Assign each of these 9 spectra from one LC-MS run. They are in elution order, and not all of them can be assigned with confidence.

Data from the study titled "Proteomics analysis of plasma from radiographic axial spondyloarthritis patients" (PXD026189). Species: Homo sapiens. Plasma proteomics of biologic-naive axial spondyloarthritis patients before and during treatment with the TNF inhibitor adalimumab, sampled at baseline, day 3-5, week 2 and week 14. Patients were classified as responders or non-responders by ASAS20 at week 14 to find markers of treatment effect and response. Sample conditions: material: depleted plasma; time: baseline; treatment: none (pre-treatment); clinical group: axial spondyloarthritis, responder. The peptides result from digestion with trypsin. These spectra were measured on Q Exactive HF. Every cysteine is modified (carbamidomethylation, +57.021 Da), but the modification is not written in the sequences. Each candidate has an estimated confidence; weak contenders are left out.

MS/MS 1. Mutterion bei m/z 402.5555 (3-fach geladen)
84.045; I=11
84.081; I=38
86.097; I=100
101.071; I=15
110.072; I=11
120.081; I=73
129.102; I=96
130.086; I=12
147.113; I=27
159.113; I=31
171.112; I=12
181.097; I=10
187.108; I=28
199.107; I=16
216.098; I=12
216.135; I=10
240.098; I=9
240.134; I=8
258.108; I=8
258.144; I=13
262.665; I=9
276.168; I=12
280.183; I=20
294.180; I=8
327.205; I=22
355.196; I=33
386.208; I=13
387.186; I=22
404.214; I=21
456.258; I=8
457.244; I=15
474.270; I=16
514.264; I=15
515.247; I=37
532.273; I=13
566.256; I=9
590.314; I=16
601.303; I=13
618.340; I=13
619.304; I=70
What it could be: {"FKPTLSQQQ[Deamidated]K": 0.80, "FKPTLSQQ[Deamidated]QK": 0.20}
These differ only in where the modification sits.
Peak identities (first sequence): Q-NH3 immonium = 84.045, K-NH3 immonium = 84.081, L/I immonium = 86.097, Q immonium = 101.071, F immonium = 120.081, y1-H2O+ = 129.102, y1-NH3+ = 130.086, y1+ = 147.113, int(PT-CO) = 171.112, int(PT-H2O) = 181.097, int(PT) = 199.107, int(SQ) = 216.098, int(QQ[Deamidated]) = 258.108, y2-H2O+ = 258.144, b2+ = 276.168, b5++ = 294.180, int(KPT) = 327.205, y3-NH3+ = 387.186, y3+ = 404.214, b4-H2O+ = 456.258, b4-NH3+ = 457.244, b4+ = 474.270, y4-H2O+ = 514.264, y4-NH3+ = 515.247, y4+ = 532.273, y5+ = 619.304

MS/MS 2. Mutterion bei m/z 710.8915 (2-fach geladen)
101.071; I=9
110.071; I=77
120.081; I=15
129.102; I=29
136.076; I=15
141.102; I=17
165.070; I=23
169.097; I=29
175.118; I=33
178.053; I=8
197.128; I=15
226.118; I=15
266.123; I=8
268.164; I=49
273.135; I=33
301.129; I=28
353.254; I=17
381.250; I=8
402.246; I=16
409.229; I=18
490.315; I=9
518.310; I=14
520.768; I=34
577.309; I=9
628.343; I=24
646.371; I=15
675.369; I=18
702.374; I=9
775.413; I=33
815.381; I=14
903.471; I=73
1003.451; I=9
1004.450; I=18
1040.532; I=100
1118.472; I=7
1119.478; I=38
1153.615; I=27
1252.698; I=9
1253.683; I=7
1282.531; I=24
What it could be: {"APVIHQEMIGGLR": 0.99}
Elemental formula: C62H105N19O17S | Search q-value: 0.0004 | Organism: Homo sapiens | Peptide ends: one end was not made by the enzyme | Order not fixed by the main ion series: M8-I9, G10-L12
Peak identities: Q immonium = 101.071, H immonium = 110.071, a2+ = 141.102, b2+ = 169.097, y1+ = 175.118, int(PV) = 197.128, int(HQ) = 266.123, b3+ = 268.164, a4+ = 353.254, b4+ = 381.250, y4+ = 402.246, a5+ = 490.315, b5+ = 518.310, y9++ = 520.768, y10++ = 577.309, b6+ = 646.371, y12++ = 675.369, precursor-NH3++ = 702.374, b7+ = 775.413, y8+ = 903.471, y9+ = 1040.532, y10+ = 1153.615, y11+ = 1252.698

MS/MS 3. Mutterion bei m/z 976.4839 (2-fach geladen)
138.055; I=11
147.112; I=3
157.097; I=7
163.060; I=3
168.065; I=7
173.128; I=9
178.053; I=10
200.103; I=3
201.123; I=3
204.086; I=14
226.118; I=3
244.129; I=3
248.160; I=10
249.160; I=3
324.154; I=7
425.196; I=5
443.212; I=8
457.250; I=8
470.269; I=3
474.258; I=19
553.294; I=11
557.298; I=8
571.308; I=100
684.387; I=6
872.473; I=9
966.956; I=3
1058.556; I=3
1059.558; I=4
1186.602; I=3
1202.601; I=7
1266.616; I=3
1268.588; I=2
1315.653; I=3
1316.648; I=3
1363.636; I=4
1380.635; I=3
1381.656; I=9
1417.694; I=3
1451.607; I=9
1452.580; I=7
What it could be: no peptide assigned

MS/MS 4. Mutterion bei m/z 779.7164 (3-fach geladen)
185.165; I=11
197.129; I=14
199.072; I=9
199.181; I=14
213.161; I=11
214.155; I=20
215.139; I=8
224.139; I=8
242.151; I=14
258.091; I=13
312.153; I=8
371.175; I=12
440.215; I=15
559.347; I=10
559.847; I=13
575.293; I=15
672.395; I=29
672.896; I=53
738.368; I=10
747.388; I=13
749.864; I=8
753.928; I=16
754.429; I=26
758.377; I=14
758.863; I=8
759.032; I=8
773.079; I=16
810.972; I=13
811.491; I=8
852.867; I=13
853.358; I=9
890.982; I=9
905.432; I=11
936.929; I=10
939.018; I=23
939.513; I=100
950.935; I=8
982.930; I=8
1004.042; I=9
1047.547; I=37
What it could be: no peptide assigned

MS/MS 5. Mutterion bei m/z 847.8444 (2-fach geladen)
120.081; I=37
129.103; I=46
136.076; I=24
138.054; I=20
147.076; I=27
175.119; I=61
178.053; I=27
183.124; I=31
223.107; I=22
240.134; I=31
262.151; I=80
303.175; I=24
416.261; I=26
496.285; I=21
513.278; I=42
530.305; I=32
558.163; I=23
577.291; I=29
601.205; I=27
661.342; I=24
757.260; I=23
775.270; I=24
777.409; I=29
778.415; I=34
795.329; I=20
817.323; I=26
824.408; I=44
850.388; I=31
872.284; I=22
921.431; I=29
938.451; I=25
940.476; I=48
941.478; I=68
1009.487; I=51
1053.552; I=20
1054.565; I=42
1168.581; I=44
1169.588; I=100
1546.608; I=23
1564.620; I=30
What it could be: {"AGDFLEANYMNLQR with an iron(III) ion in place of three protons (+52.911 Da); the site is not settled": 0.90}
Organism: Homo sapiens
Peak identities: F immonium = 120.081, Y immonium = 136.076, y1+ = 175.119, y2+ = 303.175, y3+ = 416.261, y4-NH3+ = 513.278, y4+ = 530.305, y5+ = 661.342, y6+ = 824.408, y7-NH3+ = 921.431, y7+ = 938.451, y8+ = 1009.487

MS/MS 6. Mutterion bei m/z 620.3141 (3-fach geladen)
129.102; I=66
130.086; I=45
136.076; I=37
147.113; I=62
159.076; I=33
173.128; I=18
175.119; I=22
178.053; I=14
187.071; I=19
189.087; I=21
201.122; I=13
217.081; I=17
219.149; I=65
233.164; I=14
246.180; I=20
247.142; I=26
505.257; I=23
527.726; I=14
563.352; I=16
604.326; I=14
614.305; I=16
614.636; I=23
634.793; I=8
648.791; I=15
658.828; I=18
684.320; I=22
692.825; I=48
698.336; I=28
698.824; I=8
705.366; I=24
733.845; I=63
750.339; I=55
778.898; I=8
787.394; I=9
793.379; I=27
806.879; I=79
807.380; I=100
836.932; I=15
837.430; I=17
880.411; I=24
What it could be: {"DAVEKPQEFTIVAFVK, carrying a calcium ion in place of two protons (+37.947 Da) at an undetermined site": 0.90}
Organism: Homo sapiens
Peak identities: y1-H2O+ = 129.102, y1-NH3+ = 130.086, y1+ = 147.113, a2+ = 159.076, b2+ = 187.071, int(FV-CO) = 219.149, y2+ = 246.180, int(FV) = 247.142, y5+ = 563.352, precursor-H2O+++ = 614.305, precursor-NH3+++ = 614.636, b11++ = 648.791, y11++ = 658.828, b12++ = 698.336, b13++ = 733.845, y13-NH3++ = 778.898, y13++ = 787.394, b14++ = 807.380, y14++ = 836.932, y14++ M+1 = 837.430

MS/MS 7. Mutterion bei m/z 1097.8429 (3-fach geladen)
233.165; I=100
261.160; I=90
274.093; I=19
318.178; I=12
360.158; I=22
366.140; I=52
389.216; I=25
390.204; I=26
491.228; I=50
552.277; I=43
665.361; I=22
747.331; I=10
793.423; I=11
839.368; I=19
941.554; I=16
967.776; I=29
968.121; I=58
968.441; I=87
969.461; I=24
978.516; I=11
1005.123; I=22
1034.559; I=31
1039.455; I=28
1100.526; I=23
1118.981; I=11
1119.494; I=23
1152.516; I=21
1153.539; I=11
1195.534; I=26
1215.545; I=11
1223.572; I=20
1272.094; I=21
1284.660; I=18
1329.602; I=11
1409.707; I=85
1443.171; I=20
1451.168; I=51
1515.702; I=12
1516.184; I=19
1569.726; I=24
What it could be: {"FLEPFDIDDHQ[Deamidated]QVHCPYDQLQIYANGK": 0.45, "FLEPFDIDDHQQ[Deamidated]VHCPYDQLQIYANGK": 0.45}
These differ only in where the modification sits.
Organism: Homo sapiens
Peak identities (first sequence): a2+ = 233.165, b2+ = 261.160, y3+ = 318.178, int(PFD) = 360.158, y4+ = 389.216, b3+ = 390.204, y5+ = 552.277, y6+ = 665.361, y7+ = 793.423, y9+ = 1034.559, y18++ = 1100.526, y20++ = 1215.545, y21++ = 1272.094, y22++ = 1329.602, y12+ = 1409.707, y25++ = 1516.184, y13+ = 1569.726

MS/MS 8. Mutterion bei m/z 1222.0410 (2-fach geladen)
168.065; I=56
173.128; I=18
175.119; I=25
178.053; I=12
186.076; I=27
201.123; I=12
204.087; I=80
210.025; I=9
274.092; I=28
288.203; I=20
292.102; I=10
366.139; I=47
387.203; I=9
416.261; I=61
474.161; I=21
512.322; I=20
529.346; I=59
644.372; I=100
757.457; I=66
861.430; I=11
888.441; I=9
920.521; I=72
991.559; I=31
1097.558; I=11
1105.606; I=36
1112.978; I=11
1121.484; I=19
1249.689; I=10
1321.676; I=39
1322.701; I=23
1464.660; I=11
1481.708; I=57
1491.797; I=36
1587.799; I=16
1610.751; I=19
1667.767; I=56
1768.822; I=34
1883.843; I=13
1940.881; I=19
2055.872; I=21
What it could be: {"SLWN[Deamidated]GDTGECTDNAYIDIQLR at M+1": 0.90}
Elemental formula: C103H156N28O39S | Organism: Homo sapiens | Order not fixed by the main ion series: S1-L2, T11-D12
Peak identities: a2+ = 173.128, y1+ = 175.119, b2+ = 201.123, y2+ = 288.203, b3+ = 387.203, y3+ = 416.261, int(WN[Deamidated]GD) = 474.161, y4-NH3+ = 512.322, y4+ = 529.346, y5+ = 644.372, y6+ = 757.457, y7+ = 920.521, y8+ = 991.559, y9+ = 1105.606, y19-NH3++ = 1112.978, y19++ = 1121.484, y11+ = 1321.676, y12+ = 1481.708, y13+ = 1610.751, y14+ = 1667.767, y15+ = 1768.822, y16+ = 1883.843, y17+ = 1940.881

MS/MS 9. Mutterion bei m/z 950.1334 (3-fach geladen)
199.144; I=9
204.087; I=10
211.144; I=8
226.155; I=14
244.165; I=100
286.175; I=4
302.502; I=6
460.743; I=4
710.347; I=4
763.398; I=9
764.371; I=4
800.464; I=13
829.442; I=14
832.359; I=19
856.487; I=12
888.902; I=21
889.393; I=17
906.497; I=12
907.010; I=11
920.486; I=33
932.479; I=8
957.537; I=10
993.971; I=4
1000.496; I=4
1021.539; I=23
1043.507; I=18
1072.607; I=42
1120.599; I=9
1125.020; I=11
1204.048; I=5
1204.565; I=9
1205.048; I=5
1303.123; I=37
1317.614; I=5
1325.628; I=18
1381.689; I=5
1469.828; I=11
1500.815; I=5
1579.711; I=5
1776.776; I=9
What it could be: {"VVSMDENFHPLNELIPLVYIQDPK with a calcium ion in place of two protons (+37.947 Da); the site is not settled": 0.40}
Peak identities: b2+ = 199.144, int(PL) = 211.144, y2-H2O+ = 226.155, y2+ = 244.165, b3+ = 286.175, y6+ = 763.398, b14++ = 832.359, b15++ = 888.902, y8-H2O+ = 957.537, b17++ = 993.971, b18++ = 1043.507, y9+ = 1072.607, b19++ = 1125.020, b22++ = 1303.123, y22++ = 1325.628, b15+ = 1776.776